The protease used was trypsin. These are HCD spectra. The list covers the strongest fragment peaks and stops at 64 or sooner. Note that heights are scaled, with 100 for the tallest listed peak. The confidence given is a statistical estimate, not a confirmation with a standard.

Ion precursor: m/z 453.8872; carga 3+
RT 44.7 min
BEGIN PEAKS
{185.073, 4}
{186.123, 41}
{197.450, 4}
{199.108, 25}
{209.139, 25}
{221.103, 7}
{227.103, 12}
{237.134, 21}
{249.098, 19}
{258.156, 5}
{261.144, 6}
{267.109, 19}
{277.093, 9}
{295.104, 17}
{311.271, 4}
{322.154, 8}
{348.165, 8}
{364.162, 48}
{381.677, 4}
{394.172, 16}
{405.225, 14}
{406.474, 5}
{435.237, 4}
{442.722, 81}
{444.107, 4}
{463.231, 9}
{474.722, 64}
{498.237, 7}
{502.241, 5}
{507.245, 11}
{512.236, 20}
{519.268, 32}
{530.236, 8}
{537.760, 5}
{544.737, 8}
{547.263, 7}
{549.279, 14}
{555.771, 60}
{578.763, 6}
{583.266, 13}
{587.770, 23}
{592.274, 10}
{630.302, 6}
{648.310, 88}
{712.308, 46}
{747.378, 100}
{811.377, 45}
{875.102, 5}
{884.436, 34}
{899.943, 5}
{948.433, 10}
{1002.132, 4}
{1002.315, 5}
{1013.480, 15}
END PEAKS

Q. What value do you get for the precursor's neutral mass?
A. Neutral mass = 3 × (m/z − 1.00728) = 1358.640 Da.

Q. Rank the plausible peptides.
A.
#1 GKPEHVENFM[Oxidation]R [99%]

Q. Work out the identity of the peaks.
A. 186.123 b2; 258.156 y2-64; 322.154 y2; 364.162 internal PEH; 405.225 y3-64; 442.722 y7-64^2+; 463.231 internal PEHV; 474.722 y7^2+; 519.268 y4-64; 530.236 y8-18^2+; 549.279 b5; 555.771 y9-64^2+; 578.763 y9-18^2+; 583.266 y4; 587.770 y9^2+; 592.274 internal PEHVE; 648.310 y5-64; 712.308 y5; 747.378 y6-64; 811.377 y6; 884.436 y7-64; 948.433 y7; 1013.480 y8-64

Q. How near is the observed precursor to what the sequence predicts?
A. From the calculated m/z, 453.8873, an error of -0.3 ppm follows.